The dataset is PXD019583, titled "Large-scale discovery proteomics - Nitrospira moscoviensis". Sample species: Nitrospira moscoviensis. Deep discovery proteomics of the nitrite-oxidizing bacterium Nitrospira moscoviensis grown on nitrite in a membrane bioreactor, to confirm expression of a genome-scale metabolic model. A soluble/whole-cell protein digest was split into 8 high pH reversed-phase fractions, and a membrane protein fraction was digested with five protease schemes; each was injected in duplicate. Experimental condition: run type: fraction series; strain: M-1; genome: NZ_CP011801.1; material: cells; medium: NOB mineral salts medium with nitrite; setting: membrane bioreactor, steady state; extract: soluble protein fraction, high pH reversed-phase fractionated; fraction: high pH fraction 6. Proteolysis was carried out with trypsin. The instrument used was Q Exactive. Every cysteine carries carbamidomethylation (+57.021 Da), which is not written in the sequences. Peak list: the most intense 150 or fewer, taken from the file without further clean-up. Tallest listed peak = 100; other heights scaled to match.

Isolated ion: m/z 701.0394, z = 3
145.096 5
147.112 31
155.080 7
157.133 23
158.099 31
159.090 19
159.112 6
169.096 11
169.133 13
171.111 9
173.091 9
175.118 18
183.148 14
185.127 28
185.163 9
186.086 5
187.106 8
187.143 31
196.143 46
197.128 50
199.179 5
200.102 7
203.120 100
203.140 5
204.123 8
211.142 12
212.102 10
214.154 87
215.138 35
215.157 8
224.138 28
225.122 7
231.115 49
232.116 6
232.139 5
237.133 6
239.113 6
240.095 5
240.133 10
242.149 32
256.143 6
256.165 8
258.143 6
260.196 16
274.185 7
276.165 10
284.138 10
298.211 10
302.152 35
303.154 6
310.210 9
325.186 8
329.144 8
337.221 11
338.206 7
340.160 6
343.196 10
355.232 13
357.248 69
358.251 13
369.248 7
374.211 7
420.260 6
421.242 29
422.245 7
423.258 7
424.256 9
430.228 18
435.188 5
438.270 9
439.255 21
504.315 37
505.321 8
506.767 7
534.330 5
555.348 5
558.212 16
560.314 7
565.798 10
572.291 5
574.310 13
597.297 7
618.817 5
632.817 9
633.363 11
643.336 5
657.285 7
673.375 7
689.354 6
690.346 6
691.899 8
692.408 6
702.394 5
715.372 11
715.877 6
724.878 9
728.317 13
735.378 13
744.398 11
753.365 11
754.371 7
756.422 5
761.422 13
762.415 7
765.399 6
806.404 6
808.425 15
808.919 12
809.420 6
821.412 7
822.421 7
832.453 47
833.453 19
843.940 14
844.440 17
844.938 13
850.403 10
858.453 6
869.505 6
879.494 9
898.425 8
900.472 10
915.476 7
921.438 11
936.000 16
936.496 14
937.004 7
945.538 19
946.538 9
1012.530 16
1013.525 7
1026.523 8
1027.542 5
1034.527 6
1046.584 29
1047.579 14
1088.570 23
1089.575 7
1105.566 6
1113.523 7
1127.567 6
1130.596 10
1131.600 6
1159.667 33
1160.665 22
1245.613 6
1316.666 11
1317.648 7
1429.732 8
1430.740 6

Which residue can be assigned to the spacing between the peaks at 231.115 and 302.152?
It works out to 71.037, which fits alanine (A) (residue mass 71.037).

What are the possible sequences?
{"MVALASVLADGVREEHYLK": 0.99}

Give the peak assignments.
147.11 y1, 203.12 a2, 204.12 a2 isotope, 231.12 b2, 232.12 b2 isotope, 240.13 int ASV-H2O, 256.17 int ALA, 258.14 int ASV, 260.20 y2, 284.14 b3-H2O, 302.15 b3, 303.15 b3 isotope, 343.20 int ALAS, 355.23 int VALA, 423.26 y3, 560.31 y4, 565.80 y9^2+, 689.35 y5, 715.37 y12^2+, 715.88 y12^2+ isotope, 808.43 y14^2+, 843.94 y15^2+, 844.44 y15^2+ isotope, 844.94 y15^2+ 2nd isotope, 936.00 y17^2+, 936.50 y17^2+ isotope, 937.00 y17^2+ 2nd isotope, 1130.60 y9, 1131.60 y9 isotope, 1245.61 y10, 1429.73 y12, 1430.74 y12 isotope